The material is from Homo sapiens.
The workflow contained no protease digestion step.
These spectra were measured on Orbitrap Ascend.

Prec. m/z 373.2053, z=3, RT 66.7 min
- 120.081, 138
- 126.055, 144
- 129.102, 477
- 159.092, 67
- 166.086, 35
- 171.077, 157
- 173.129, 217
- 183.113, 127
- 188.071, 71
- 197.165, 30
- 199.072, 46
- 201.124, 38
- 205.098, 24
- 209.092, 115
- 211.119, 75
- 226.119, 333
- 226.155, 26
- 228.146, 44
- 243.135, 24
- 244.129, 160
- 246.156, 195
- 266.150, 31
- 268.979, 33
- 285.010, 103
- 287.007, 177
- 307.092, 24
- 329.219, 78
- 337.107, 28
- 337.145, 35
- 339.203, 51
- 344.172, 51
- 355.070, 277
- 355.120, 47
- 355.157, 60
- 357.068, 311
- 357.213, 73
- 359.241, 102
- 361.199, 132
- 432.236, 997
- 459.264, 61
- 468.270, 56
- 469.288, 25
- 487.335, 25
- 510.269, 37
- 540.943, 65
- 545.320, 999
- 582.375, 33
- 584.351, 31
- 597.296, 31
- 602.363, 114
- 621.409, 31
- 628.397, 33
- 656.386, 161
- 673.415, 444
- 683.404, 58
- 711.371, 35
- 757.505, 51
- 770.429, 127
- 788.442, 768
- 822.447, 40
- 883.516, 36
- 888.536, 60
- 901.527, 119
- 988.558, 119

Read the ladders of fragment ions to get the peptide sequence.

Neutral mass 1116.594 Da (precursor m/z 373.2053, 3+).

The y ladder begins at 19.018 (water plus a proton) and is read from the C-terminus:
y1 205.098: +186.080 = W
y2 361.199: +156.101 = R
y3 432.236: +71.037 = A
y4 545.320: +113.084 = L/I
y5 673.415: +128.095 = K
y6 788.442: +115.027 = D
y7 901.527: +113.085 = L/I
y8 988.558: +87.031 = S
Whole peptide (MH+) minus the last y ion: 129.04 = E

ESIDKIARW, calculated mass 1116.593 Da, is the peptide that was matched. The mass differences alone cannot distinguish L from I.

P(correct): 99%
Ion assignments:
imm. W	159.092
internal SI-CO	173.129
internal SI-H2O	183.113
b2-H2O	199.072
internal SI	201.124
y1	205.098
internal AR	228.146
internal DK	244.129
y2-NH3	344.172
internal IDK	357.213
y2	361.199
y3	432.236
y4	545.320
y5-NH3	656.386
y5	673.415
y6-H2O	770.429
y6	788.442
y7-H2O	883.516
y7	901.527
y8	988.558